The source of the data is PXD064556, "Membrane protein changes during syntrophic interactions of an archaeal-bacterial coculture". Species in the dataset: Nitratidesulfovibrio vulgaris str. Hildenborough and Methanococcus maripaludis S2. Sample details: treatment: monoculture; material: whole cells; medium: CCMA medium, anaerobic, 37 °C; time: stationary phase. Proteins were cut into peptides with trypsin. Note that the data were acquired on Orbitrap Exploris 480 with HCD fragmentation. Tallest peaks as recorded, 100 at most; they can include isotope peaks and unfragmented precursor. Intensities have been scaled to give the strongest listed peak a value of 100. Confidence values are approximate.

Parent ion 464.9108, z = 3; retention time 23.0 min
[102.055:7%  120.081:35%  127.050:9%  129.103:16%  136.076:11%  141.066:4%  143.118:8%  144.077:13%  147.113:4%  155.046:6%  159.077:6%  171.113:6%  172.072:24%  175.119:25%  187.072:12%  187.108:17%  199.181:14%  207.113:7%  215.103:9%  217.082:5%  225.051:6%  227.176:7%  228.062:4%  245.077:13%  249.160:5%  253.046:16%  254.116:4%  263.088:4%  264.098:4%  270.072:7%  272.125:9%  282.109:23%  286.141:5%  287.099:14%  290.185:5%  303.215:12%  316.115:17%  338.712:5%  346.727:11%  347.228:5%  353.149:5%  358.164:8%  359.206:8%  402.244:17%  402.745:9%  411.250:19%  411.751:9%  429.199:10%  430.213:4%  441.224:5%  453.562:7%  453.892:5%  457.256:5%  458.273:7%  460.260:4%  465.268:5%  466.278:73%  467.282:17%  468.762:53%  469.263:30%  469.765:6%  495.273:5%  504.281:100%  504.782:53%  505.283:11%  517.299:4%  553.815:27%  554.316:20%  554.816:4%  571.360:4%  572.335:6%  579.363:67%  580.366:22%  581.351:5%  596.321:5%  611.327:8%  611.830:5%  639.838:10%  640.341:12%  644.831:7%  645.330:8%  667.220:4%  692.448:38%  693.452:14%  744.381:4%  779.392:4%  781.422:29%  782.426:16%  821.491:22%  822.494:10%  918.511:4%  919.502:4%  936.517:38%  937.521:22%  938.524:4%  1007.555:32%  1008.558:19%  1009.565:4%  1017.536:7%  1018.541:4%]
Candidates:
#1 NGDVADELIYKR, confident, 99%
PTMs: none | Chemical formula: C60H97N17O21 | Matched intensity: 71% | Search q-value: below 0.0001 | Measured neutral mass: 1391.711 Da
Assignments: 504.281 is y8++, 579.363 is y4, 504.782 is y8++ isotope, 468.762 is y7++, 692.448 is y5, 936.517 is y7, 1007.555 is y8, 469.263 is y7++ isotope, 553.815 is y9++, 175.119 is y1, 172.072 is b2, 821.491 is y6, 580.366 is y4 isotope, 937.521 is y7 isotope, 554.316 is y9++ isotope, 1008.558 is y8 isotope, 411.250 is y6++, 316.115 is internal ADE, 187.108 is internal DV-CO, 402.244 is y6-H2O++, 693.452 is y5 isotope, 199.181 is internal LI-CO, 287.099 is b3, 144.077 is a2, 245.077 is internal DE, 640.341 is y11++ isotope, 187.072 is internal AD, 303.215 is y2, 346.727 is y5++, 505.283 is y8++ 2nd isotope, 136.076 is immonium Y, 429.199 is internal ADEL, 822.494 is y6 isotope, 639.838 is y11++, 402.745 is y6-H2O++ isotope, 411.751 is y6++ isotope, 272.125 is internal GDV, 215.103 is internal DV, 611.327 is y10++, 143.118 is internal VA-CO, 358.164 is internal DEL, 102.055 is immonium E, 270.072 is b3-NH3, 227.176 is internal LI, 159.077 is internal AD-CO, 171.113 is internal VA, 469.765 is y7++ 2nd isotope, 155.046 is b2-NH3, 290.185 is y4++, 495.273 is y8-H2O++, 286.141 is internal DVA, 347.228 is y5++ isotope, 611.830 is y10++ isotope, 217.082 is internal DE-CO, 554.816 is y9++ 2nd isotope, 1009.565 is y8 2nd isotope, 938.524 is y7 2nd isotope, 918.511 is y7-H2O